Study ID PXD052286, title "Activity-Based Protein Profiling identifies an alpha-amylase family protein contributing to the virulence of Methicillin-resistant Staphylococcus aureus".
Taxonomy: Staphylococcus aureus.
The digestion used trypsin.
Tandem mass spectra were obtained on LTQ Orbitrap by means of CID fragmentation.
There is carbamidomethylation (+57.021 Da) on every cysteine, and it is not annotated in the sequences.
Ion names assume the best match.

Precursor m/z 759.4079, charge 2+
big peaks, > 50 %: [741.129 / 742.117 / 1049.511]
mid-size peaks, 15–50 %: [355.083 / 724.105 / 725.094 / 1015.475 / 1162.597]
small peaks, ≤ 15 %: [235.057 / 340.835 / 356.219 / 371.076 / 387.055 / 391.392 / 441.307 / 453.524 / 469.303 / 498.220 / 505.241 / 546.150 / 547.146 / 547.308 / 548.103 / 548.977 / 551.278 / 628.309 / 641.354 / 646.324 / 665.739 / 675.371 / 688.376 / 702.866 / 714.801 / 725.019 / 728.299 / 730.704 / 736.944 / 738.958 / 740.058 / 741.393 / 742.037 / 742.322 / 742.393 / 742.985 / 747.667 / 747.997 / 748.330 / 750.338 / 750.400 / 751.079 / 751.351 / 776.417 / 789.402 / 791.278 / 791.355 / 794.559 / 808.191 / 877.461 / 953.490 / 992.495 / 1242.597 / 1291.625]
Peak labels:
y5: 547.31
y6 +Q: 675.37
y7 +T: 776.42
y8 +T: 877.46
y9 +D: 992.50
y10 +G: 1049.51
y11 +I: 1162.60
y12 +E: 1291.63
y12^2: 646.32
y13^2 +L: 702.87
b3 +LLE: 356.22
b4 +I: 469.30
b6 +GD: 641.35
b7 +T: 742.39
b9-18: 953.49
a4: 441.31
precursor-18^2: 750.40
Proposed peptide: LLEIGDTTQSELAK
ID confidence: 0.99
Molecular formula: C65H112N16O25; Monoisotopic mass: 1516.7985 Da; Mass error: +1.8 ppm; Bond coverage: 9 of 13; Order not shown by the fragments: S10-K14